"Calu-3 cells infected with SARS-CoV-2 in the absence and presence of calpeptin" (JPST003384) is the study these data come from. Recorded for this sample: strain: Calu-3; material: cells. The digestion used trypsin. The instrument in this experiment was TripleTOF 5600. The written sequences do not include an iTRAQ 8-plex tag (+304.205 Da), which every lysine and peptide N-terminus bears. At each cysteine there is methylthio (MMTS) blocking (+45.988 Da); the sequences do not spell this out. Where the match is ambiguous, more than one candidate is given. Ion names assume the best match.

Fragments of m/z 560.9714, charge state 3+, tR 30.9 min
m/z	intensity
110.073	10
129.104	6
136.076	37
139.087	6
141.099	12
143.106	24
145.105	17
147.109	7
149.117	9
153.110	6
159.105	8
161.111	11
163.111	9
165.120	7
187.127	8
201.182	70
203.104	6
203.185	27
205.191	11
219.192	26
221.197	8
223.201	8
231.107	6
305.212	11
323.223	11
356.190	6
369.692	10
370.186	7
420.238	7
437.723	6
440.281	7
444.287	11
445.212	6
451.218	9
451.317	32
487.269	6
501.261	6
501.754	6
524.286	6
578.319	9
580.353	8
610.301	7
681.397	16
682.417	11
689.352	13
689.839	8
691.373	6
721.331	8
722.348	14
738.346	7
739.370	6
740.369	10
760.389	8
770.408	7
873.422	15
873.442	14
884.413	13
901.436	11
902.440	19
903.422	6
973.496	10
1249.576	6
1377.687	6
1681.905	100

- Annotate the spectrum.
  imm. Y: 136.08
y1+: 451.32
y3+: 681.40
b4-NH3+: 884.41
whole tag: 305.21
b4+: 901.44
b3++: 369.69
b4++: 451.22
b3-NH3+: 721.33
y2+: 580.35
b2+: 610.30

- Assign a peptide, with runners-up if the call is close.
  RCQYVTEK - almost certain

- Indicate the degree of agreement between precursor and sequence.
  The expected m/z is 560.9722, making the error -1.5 ppm.

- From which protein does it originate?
  Fructose-bisphosphate aldolase C (ALDOC, P09972), residues 201 to 208; number of other genes with the same peptide: 1.